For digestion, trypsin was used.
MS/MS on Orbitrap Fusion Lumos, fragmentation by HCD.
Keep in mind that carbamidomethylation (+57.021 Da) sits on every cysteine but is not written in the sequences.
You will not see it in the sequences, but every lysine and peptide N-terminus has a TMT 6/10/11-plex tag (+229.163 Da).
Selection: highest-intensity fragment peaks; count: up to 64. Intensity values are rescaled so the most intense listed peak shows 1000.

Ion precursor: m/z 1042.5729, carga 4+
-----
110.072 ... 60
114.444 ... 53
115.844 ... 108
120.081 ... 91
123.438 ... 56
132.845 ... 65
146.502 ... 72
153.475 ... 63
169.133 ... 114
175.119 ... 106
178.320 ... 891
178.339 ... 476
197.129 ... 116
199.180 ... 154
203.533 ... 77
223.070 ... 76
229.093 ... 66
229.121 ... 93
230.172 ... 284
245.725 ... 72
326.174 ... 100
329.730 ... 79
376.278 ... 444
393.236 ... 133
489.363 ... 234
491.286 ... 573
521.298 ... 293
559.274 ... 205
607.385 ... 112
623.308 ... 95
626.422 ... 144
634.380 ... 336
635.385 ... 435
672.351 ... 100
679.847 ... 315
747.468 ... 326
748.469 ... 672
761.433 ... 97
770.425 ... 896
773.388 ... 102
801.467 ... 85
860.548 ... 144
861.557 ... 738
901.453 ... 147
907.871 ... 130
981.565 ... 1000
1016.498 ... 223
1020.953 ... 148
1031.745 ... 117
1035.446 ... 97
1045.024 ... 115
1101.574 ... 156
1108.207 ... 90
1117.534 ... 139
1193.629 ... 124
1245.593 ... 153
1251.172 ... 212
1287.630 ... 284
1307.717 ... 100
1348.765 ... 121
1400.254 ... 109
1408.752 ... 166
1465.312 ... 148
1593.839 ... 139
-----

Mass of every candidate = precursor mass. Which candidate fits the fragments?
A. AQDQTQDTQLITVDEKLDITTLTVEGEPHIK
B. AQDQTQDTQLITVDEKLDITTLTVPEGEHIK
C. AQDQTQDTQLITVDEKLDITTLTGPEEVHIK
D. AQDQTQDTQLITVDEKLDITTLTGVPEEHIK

D, AQDQTQDTQLITVDEKLDITTLTGVPEEHIK.

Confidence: 99%
Fragment assignments:
ion	m/z
immonium H	110.07
whole tag	230.17
internal-VPE	326.17
y1	376.28
y2	489.36
y6(2+)	491.29
y3	626.42
b4	672.35
b5	773.39
b6	901.45
y6	981.57
b7	1016.50
b8	1117.53
b17(2+)	1193.63
b9	1245.59
b18(2+)	1251.17
b19(2+)	1307.72
y20(2+)	1348.77
b21-NH3(2+)	1400.25
b21(2+)	1408.75
b22(2+)	1465.31
b25(2+)	1593.84